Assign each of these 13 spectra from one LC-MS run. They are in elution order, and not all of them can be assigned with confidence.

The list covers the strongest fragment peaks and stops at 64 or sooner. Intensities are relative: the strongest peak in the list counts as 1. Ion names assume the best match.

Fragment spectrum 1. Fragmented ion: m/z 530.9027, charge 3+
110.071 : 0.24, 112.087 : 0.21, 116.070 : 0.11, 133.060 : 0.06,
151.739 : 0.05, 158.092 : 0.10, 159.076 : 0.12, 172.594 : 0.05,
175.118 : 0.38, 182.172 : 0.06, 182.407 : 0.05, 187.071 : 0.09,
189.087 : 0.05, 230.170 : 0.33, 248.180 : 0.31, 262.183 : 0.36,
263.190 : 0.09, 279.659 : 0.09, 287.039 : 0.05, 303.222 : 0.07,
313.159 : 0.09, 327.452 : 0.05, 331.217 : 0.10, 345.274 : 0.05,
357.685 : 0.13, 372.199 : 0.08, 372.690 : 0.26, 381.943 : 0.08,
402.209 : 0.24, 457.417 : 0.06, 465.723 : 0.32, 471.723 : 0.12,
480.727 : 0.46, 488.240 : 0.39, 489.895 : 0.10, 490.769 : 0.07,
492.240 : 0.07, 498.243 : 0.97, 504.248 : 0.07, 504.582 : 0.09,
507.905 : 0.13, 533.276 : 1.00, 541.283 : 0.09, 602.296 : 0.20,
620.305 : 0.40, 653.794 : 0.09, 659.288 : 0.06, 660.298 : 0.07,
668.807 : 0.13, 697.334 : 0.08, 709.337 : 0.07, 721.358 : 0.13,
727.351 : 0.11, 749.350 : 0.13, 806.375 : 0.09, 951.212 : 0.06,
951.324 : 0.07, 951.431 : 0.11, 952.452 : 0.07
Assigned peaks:
175.12 → y(1)
331.22 → b(1)
533.28 → b(3)
620.31 → b(4)
749.35 → b(5)
806.38 → b(6)
158.09 → y(1)-NH3
402.21 → y(4)-H3PO4
279.66 → y(5)-H3PO4 2+
372.69 → y(7)-H3PO4 2+
480.73 → y(9)-H3PO4 2+
602.30 → b(4)-H2O
303.22 → a(1)
721.36 → a(5)
498.24 → p-H3PO4 3+
159.08 → AS internal
187.07 → EG internal
112.09 → Imm-R-NH3
230.17 → tag ion
Match: (tmt)-TSDSEGERASS(ph)R - 80%; else (tmt)-TSDSEGERAS(ph)SR - 20%
Same sequence; the site is what is uncertain.
Protein: VIT domain-containing protein (CHLRE_06g297800v5, A0A2K3DQQ3)
Protein's organism: Chlamydomonas reinhardtii

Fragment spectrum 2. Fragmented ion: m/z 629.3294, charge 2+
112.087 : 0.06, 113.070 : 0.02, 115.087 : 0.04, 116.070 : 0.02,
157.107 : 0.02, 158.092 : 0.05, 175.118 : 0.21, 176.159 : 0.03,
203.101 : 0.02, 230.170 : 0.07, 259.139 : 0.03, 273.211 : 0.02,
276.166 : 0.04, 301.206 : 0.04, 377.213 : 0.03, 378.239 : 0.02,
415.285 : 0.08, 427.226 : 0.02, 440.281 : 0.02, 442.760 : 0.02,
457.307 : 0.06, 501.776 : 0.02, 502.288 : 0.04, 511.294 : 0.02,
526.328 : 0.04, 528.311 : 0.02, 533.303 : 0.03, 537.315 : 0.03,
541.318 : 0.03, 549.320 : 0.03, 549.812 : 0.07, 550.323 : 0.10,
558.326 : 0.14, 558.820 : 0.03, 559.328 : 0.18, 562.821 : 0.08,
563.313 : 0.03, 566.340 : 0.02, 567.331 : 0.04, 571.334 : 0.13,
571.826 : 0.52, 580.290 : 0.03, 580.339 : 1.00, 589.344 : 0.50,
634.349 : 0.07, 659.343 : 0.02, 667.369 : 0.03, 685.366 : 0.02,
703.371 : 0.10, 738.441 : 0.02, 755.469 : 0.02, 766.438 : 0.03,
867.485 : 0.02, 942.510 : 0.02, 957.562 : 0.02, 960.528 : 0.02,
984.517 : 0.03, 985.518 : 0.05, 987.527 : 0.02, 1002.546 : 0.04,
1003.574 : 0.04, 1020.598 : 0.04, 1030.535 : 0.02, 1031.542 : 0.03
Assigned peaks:
175.12 → y(1)
276.17 → y(2)
377.21 → y(3)
533.30 → y(5)
634.35 → y(6)
301.21 → b(1)
457.31 → b(2)
157.11 → y(1)-H2O
158.09 → y(1)-NH3
259.14 → y(2)-NH3
703.37 → y(7)-H3PO4
440.28 → b(2)-NH3
526.33 → b(3)-H3PO4
442.76 → b(7)-H3PO4 2+
273.21 → a(1)
580.34 → p-H3PO4 2+
112.09 → Imm-R-NH3
230.17 → tag ion
Match: (tmt)-ARS(ph)TGVTTR - 98%
Elemental formula: C45[13C]4H90N16[15N]O19P

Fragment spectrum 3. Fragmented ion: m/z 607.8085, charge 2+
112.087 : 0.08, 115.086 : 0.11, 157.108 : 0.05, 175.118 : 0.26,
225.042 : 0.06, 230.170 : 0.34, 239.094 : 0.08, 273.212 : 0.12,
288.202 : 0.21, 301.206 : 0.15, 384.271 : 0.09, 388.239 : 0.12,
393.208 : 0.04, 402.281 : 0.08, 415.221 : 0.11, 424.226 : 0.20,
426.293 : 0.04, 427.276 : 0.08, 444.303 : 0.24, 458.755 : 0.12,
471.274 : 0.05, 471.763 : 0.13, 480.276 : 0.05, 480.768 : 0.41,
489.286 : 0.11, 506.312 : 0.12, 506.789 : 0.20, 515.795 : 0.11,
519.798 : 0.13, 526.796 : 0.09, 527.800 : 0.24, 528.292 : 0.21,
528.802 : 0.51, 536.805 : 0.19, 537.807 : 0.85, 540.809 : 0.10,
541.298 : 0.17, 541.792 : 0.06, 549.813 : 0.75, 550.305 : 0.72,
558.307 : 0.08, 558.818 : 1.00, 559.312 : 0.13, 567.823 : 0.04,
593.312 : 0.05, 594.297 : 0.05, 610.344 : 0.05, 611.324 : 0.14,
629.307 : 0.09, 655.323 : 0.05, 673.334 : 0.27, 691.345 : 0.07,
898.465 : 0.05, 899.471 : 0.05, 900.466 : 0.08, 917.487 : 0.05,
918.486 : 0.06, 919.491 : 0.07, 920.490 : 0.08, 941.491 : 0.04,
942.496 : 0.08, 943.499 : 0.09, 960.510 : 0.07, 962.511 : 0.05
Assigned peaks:
175.12 → y(1)
288.20 → y(2)
444.30 → y(3)
301.21 → b(1)
388.24 → b(2)
489.29 → b(3)
157.11 → y(1)-H2O
426.29 → y(3)-H2O
427.28 → y(3)-NH3
471.27 → b(3)-H2O
558.31 → b(4)-H3PO4
673.33 → b(5)-H3PO4
415.22 → b(6)-H3PO4 2+
471.76 → b(7)-H3PO4 2+
273.21 → a(1)
558.82 → p-H3PO4 2+
112.09 → Imm-R-NH3
230.17 → tag ion
Match: (tmt)-ASTS(ph)DRLR - 98%
Elemental formula: C43[13C]4H85N15[15N]O19P
Protein: Nephrocystin 3-like N-terminal domain-containing protein (CHLRE_06g256600v5, A0A2K3DMC9)
Protein's organism: Chlamydomonas reinhardtii

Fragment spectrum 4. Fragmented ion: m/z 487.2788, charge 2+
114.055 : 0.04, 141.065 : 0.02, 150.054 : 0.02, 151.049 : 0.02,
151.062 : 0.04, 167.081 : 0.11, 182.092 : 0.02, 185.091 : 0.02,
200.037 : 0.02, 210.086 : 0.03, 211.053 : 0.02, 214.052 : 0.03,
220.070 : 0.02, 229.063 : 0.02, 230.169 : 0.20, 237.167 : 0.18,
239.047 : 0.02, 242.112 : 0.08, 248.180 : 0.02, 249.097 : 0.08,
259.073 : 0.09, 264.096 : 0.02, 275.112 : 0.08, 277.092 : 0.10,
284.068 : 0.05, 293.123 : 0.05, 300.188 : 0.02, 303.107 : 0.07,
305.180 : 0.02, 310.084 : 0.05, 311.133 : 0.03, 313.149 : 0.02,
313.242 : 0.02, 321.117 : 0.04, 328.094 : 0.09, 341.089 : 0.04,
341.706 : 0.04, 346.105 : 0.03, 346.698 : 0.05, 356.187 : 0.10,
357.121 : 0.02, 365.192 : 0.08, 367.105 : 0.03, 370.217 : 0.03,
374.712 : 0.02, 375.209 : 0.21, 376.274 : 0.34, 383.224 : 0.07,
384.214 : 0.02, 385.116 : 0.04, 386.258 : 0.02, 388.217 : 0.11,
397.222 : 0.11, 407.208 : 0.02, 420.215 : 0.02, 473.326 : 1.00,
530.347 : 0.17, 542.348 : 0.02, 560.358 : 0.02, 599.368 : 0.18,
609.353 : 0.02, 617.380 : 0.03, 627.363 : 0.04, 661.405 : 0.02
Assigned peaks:
376.27 → y(1)
473.33 → y(2)
560.36 → y(3)
661.41 → y(4)
114.06 → b(1)
242.11 → b(2)
313.15 → b(3)
542.35 → y(3)-H2O
230.17 → tag ion
Match: (ac)-AQATSPK(tmt) - 99%
Elemental formula: C39[13C]4H73N10[15N]O14
Protein: Uncharacterized protein (CHLRE_08g367550v5, A0A2K3DGZ5)
Protein's organism: Chlamydomonas reinhardtii

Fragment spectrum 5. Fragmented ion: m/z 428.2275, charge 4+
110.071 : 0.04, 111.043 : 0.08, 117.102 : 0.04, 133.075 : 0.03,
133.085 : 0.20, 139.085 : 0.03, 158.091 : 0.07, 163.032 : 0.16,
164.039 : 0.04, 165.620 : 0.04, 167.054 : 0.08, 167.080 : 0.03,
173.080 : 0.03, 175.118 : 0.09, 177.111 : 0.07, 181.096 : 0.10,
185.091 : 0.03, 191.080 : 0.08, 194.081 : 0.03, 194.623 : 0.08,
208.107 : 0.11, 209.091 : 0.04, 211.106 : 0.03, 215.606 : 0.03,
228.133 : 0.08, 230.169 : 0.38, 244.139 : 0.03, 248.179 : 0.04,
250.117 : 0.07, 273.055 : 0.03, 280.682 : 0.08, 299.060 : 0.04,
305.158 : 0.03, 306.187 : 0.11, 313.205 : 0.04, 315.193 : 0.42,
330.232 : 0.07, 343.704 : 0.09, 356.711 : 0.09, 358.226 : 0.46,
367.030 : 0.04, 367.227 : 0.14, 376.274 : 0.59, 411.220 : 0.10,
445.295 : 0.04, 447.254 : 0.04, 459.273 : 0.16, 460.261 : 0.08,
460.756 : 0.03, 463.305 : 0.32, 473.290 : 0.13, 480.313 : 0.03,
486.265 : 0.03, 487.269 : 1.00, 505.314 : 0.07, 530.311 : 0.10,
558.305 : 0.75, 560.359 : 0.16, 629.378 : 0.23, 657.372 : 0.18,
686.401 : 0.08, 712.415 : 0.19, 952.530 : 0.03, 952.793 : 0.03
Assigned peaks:
376.27 → y(1)
463.31 → y(2)
560.36 → y(3)
280.68 → y(3) 2+
358.23 → b(1)
487.27 → b(2)
558.31 → b(3)
657.37 → b(4)
445.30 → y(2)-H2O
629.38 → y(4)-H3PO4
315.19 → y(4)-H3PO4 2+
330.23 → a(1)
459.27 → a(2)
530.31 → a(3)
167.08 → PS-H2O internal
185.09 → PS internal
228.13 → VQ internal
230.17 → tag ion
Match: (tmt)-QEAVQPTS(ph)PSK(tmt) - 98%
Elemental formula: C65[13C]8H123N16[15N]2O26P
Protein: Pyruvate kinase (CHLRE_05g234700v5, A0A2K3DST4)
Protein's organism: Chlamydomonas reinhardtii

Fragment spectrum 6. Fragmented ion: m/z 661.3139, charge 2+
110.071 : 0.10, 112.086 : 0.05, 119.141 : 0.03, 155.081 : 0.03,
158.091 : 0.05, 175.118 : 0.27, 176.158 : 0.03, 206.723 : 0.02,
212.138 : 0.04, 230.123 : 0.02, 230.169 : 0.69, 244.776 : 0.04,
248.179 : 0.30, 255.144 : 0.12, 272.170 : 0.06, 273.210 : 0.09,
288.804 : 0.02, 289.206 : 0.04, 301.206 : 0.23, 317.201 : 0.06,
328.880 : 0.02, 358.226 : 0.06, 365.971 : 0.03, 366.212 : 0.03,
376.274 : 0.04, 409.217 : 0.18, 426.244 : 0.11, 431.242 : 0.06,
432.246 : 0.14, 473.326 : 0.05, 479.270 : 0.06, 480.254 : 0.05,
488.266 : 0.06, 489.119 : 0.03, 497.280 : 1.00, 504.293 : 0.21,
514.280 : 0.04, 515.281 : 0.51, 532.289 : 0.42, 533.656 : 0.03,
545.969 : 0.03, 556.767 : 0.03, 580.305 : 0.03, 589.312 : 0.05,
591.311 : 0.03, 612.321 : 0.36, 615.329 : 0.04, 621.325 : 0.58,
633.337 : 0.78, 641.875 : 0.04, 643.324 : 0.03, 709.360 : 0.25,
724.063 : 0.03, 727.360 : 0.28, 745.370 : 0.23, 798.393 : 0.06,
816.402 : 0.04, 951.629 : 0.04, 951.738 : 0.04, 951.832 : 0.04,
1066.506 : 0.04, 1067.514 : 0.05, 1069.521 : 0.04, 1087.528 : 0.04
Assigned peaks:
175.12 → y(1)
272.17 → y(2)
426.24 → y(4)
497.28 → y(5)
709.36 → y(7)
301.21 → b(1)
432.25 → b(2)
158.09 → y(1)-NH3
255.14 → y(2)-NH3
409.22 → y(4)-NH3
480.25 → y(5)-NH3
515.28 → b(3)-H3PO4
727.36 → b(5)-H3PO4
798.39 → b(6)-H3PO4
273.21 → a(1)
612.32 → p-H3PO4 2+
155.08 → PG internal
112.09 → Imm-R-NH3
230.17 → tag ion
Match: (tmt)-AMT(ph)PDAPGPR - 99%
Elemental formula: C50[13C]4H90N14[15N]O19PS
Protein: TOG domain-containing protein (CHLRE_10g444400v5, A0A2K3DAQ4)
Protein's organism: Chlamydomonas reinhardtii

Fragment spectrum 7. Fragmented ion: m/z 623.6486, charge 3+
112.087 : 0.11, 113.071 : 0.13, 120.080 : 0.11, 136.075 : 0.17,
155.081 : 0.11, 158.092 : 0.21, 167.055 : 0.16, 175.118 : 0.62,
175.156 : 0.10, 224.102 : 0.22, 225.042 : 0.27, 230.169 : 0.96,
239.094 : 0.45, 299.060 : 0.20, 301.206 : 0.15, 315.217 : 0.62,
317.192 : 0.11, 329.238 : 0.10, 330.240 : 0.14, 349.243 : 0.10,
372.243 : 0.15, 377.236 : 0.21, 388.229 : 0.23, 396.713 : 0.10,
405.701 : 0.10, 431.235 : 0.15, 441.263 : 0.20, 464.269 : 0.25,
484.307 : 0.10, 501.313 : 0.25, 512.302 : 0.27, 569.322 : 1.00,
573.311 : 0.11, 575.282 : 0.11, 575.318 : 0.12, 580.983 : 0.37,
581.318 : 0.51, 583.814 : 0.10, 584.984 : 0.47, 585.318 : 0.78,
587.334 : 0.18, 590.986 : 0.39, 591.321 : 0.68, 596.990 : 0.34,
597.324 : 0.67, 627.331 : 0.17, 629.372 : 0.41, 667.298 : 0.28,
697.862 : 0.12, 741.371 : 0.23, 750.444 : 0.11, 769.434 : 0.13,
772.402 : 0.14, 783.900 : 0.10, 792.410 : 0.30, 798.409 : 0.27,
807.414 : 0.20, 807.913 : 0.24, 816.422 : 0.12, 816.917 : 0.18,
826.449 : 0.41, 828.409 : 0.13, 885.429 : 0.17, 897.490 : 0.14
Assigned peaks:
175.12 → y(1)
315.22 → y(3) 2+
377.24 → b(1)
464.27 → b(2)
627.33 → b(3)
741.37 → b(4)
828.41 → b(5)
885.43 → b(6)
158.09 → y(1)-NH3
697.86 → y(11)-H3PO4 2+
349.24 → a(1)
590.99 → p-H3PO4 3+
112.09 → Imm-R-NH3
120.08 → Imm-F
136.08 → Imm-Y
230.17 → tag ion
591.32 → p-H3PO4 3+ M+1
Match: (tmt)-FSYNSGTSS(ph)PK(tmt)R - 75%; else (tmt)-FSYNSGTS(ph)SPK(tmt)R - 20%; else (tmt)-FSYNSGT(ph)SSPK(tmt)R - 5%
Same sequence; the site is what is uncertain.
Protein: Uncharacterized protein (CHLRE_09g415650v5, A0A2K3DFZ1)
Protein's organism: Chlamydomonas reinhardtii

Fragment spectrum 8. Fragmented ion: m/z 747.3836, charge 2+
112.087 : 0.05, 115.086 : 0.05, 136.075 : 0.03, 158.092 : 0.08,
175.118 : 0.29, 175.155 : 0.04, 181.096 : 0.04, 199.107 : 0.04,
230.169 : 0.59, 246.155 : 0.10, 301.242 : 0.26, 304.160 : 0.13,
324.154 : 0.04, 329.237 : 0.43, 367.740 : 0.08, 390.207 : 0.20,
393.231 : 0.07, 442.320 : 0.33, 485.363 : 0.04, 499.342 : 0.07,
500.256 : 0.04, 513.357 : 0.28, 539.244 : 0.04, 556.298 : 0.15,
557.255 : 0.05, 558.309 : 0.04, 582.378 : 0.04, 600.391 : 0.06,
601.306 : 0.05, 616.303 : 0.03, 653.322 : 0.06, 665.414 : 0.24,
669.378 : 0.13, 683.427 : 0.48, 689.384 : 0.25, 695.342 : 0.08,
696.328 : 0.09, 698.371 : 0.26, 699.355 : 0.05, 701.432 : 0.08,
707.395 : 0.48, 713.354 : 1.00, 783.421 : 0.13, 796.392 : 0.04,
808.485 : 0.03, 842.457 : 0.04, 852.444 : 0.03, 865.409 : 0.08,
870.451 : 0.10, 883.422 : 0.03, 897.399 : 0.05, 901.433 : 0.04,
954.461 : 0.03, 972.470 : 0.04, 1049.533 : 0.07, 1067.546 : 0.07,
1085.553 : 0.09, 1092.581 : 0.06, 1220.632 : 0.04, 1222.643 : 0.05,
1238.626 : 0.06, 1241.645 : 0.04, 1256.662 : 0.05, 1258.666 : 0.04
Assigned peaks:
175.12 → y(1)
246.16 → y(2)
390.21 → y(4)
616.30 → y(6)
713.35 → y(7)
329.24 → b(1)
442.32 → b(2)
513.36 → b(3)
600.39 → b(4)
158.09 → y(1)-NH3
695.34 → y(7)-H2O
696.33 → y(7)-NH3
796.39 → y(8)-H3PO4
883.42 → y(9)-H3PO4
954.46 → y(10)-H3PO4
1067.55 → y(11)-H3PO4
582.38 → b(4)-H2O
683.43 → b(5)-H3PO4
301.24 → a(1)
485.36 → a(3)
324.15 → PPE internal
539.24 → PPEGSA internal
112.09 → Imm-R-NH3
230.17 → tag ion
Match: (tmt)-VLAST(ph)PPEGSAR - 98%
Elemental formula: C58[13C]4H106N16[15N]O23P
Protein: Uncharacterized protein (CHLRE_01g008700v5, A0A2K3E594)
Protein's organism: Chlamydomonas reinhardtii

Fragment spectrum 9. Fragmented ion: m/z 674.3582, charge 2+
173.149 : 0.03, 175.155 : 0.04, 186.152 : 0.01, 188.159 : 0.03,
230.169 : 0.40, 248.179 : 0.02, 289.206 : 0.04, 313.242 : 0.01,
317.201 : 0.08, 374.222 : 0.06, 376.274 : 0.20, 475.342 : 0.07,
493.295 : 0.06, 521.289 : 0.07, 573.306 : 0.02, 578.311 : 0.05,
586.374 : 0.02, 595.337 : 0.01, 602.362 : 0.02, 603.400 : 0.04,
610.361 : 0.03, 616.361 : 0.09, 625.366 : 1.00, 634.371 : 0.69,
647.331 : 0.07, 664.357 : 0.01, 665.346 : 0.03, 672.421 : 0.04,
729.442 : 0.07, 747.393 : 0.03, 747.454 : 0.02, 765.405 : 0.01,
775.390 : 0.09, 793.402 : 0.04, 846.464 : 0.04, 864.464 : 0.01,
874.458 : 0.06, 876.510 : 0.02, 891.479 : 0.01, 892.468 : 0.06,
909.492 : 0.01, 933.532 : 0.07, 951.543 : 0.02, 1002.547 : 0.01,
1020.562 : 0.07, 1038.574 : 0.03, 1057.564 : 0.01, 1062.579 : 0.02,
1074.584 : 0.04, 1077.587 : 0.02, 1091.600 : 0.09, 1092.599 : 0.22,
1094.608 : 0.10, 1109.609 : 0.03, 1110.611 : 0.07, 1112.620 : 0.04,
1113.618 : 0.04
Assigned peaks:
376.27 → y(1)
475.34 → y(2)
603.40 → y(3)
317.20 → b(1)
374.22 → b(2)
521.29 → b(3)
578.31 → b(4)
586.37 → y(3)-NH3
672.42 → y(4)-H3PO4
729.44 → y(5)-H3PO4
876.51 → y(6)-H3PO4
933.53 → y(7)-H3PO4
647.33 → b(5)-H3PO4
775.39 → b(6)-H3PO4
874.46 → b(7)-H3PO4
289.21 → a(1)
493.30 → a(3)
625.37 → p-H3PO4 2+
665.35 → p-H2O 2+
230.17 → tag ion
Match: (tmt)-SGFGS(ph)QVK(tmt) - 99%
Elemental formula: C51[13C]8H97N12[15N]2O19P
Protein: Uncharacterized protein (CHLRE_06g261900v5, A8HXB8)
Protein's organism: Chlamydomonas reinhardtii

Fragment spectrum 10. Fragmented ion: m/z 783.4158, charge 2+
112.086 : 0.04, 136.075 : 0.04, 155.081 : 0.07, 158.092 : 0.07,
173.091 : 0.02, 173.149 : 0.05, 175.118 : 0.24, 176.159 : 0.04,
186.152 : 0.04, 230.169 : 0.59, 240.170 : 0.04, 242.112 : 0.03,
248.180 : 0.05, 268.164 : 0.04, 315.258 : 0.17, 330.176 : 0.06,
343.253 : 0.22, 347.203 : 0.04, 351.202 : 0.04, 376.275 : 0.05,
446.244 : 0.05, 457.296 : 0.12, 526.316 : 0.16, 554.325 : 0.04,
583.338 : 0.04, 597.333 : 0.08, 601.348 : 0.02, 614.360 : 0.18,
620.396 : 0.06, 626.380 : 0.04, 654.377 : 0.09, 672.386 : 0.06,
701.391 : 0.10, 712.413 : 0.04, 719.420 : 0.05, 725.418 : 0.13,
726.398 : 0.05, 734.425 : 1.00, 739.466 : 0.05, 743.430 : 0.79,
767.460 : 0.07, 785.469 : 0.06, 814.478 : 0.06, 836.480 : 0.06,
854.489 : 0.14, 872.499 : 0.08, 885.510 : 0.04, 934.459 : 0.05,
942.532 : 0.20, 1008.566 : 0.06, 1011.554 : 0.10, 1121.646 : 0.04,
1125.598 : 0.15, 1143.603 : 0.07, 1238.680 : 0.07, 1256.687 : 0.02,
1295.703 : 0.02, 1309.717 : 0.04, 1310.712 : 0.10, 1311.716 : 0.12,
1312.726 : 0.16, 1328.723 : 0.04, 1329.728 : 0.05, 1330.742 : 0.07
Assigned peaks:
175.12 → y(1)
347.20 → y(3)
614.36 → y(6)
701.39 → y(7)
351.20 → y(7) 2+
814.48 → y(8)
885.51 → y(9)
942.53 → y(10)
343.25 → b(1)
457.30 → b(2)
158.09 → y(1)-NH3
330.18 → y(3)-NH3
597.33 → y(6)-NH3
1011.55 → y(11)-H3PO4
1125.60 → y(12)-H3PO4
526.32 → b(3)-H3PO4
583.34 → b(4)-H3PO4
654.38 → b(5)-H3PO4
767.46 → b(6)-H3PO4
854.49 → b(7)-H3PO4
934.46 → b(7)-H2O
1008.57 → b(9)-H3PO4
1121.65 → b(10)-H3PO4
315.26 → a(1)
734.43 → p-H3PO4 2+
155.08 → PG internal
173.09 → TA internal
242.11 → SPG internal
268.16 → PGI internal
112.09 → Imm-R-NH3
230.17 → tag ion
Match: (tmt)-LNS(ph)GALSPGITAR - 99%
Elemental formula: C61[13C]4H114N18[15N]O23P
Protein: Ion transport domain-containing protein (CHLRE_02g112200v5, A0A2K3E314)
Protein's organism: Chlamydomonas reinhardtii

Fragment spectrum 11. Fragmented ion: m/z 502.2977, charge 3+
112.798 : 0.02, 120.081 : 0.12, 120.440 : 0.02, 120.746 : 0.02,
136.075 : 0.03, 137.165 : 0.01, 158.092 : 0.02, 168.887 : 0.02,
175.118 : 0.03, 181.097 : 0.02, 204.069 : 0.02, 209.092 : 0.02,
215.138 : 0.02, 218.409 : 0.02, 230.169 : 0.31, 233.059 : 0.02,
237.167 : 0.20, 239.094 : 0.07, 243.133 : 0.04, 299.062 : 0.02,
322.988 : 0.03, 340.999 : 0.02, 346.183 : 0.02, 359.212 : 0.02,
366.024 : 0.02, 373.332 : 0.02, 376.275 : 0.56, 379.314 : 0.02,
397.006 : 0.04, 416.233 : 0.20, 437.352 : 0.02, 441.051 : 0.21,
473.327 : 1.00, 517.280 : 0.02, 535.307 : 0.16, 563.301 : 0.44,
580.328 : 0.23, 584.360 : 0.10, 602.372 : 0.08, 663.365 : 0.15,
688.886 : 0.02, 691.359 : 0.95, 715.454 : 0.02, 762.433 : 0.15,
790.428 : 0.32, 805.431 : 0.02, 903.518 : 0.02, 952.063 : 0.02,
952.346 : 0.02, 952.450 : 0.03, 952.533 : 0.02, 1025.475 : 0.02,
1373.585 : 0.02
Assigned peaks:
376.28 → y(1)
473.33 → y(2)
237.17 → y(2) 2+
602.37 → y(3)
715.45 → y(4)
359.21 → b(1)
416.23 → b(2)
563.30 → b(3)
691.36 → b(4)
790.43 → b(5)
903.52 → b(6)
584.36 → y(3)-H2O
535.31 → a(3)
663.37 → a(4)
762.43 → a(5)
215.14 → LE-CO internal
243.13 → LE internal
120.08 → Imm-F
230.17 → tag ion
Match: (tmt)-EGFQVLEPK(tmt) - 99%
Elemental formula: C64[13C]8H115N13[15N]2O19
Protein: CBS domain-containing protein (CHLRE_12g528000v5, A8J5B8)
Protein's organism: Chlamydomonas reinhardtii

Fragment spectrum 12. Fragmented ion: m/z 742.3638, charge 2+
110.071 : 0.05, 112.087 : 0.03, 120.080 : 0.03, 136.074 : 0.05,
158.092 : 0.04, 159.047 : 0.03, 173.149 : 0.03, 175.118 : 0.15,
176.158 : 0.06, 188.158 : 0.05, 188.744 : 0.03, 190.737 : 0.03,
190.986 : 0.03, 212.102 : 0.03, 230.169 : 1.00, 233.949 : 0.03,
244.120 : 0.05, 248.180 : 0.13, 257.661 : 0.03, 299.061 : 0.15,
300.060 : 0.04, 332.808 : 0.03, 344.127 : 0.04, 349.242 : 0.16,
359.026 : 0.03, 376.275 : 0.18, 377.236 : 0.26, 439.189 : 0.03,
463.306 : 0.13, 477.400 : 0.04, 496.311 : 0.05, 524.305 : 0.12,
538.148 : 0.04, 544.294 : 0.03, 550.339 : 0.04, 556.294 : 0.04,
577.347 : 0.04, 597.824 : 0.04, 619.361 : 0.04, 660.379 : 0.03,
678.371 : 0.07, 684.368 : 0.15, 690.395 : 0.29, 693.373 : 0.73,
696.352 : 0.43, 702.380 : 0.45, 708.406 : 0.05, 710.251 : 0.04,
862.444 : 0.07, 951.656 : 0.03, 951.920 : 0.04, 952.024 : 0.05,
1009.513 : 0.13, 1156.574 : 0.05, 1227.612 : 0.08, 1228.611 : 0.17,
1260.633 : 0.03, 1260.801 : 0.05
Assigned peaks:
376.28 → y(1)
463.31 → y(2)
550.34 → y(3)
377.24 → b(1)
524.31 → b(2)
696.35 → b(4)
619.36 → y(4)-H3PO4
690.40 → y(5)-H3PO4
862.44 → y(7)-H3PO4
1009.51 → y(8)-H3PO4
349.24 → a(1)
496.31 → a(2)
693.37 → p-H3PO4 2+
120.08 → Imm-F
230.17 → tag ion
Match: (tmt)-FFGDAS(ph)SSK(tmt) - 95%; else (tmt)-FFGDASS(ph)SK(tmt) - 5%
Same sequence; the site is what is uncertain.
Elemental formula: C58[13C]8H101N12[15N]2O22P
Protein: Uncharacterized protein (CHLRE_01g012800v5, A8HPD5)
Protein's organism: Chlamydomonas reinhardtii

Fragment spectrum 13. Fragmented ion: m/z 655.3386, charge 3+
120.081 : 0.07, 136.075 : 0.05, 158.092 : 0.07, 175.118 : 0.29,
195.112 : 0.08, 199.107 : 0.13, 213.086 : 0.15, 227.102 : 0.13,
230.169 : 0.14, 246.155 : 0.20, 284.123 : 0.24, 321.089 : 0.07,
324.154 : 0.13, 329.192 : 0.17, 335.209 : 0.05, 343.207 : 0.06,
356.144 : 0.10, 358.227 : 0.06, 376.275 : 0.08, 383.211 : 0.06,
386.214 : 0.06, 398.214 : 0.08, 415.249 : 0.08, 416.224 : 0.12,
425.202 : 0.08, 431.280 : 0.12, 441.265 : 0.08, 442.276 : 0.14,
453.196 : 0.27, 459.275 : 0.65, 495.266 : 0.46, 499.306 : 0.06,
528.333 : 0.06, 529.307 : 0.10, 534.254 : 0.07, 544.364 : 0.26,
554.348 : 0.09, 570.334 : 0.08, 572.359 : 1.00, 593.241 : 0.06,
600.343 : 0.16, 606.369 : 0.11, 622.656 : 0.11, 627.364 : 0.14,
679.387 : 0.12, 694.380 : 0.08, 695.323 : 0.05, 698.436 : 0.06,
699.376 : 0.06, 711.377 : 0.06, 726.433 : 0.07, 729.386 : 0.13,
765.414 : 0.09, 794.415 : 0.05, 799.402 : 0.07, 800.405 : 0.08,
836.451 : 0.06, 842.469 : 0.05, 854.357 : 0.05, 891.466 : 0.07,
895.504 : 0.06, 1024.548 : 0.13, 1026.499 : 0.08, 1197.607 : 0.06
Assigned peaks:
175.12 → y(1)
246.16 → y(2)
358.23 → b(2)
459.28 → b(3)
572.36 → b(4)
895.50 → b(7)
1024.55 → b(8)
158.09 → y(1)-NH3
329.19 → y(3)-H3PO4
416.22 → y(4)-H3PO4
529.31 → y(5)-H3PO4
600.34 → y(6)-H3PO4
729.39 → y(7)-H3PO4
842.47 → y(8)-H3PO4
1197.61 → y(11)-H3PO4
441.27 → b(3)-H2O
554.35 → b(4)-H2O
431.28 → a(3)
544.36 → a(4)
195.11 → PP internal
199.11 → PE-CO internal
227.10 → PE internal
324.15 → PPE internal
356.14 → PEE internal
453.20 → PPEE internal
695.32 → PPEELE internal
230.17 → tag ion
Match: (tmt)-AGTIPPEELEALST(ph)AR - 90%; else (tmt)-AGTIPPEELEALS(ph)TAR - 5%
Same sequence; the site is what is uncertain.
Elemental formula: C79[13C]4H140N20[15N]O31P
Protein: Uncharacterized protein (CHLRE_13g562250v5, A0A2K3CZ11)
Protein's organism: Chlamydomonas reinhardtii

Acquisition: The sample was prepared from Chlamydomonas reinhardtii. The study asks how the kinase CDKL5 (LF5) is activated by LF2 and how its loss changes cilia in Chlamydomonas. Purified flagella from wild type and lf5 mutant cells, along with CDKL5 mutant and rescued strains, were compared by TMT-labelled proteomics and phosphoproteomics. Each run holds a TMT mix of several strains. Sample details: method: TMT 6-plex, Q Exactive Plus. The protease here was trypsin. The spectra were recorded with HCD fragmentation.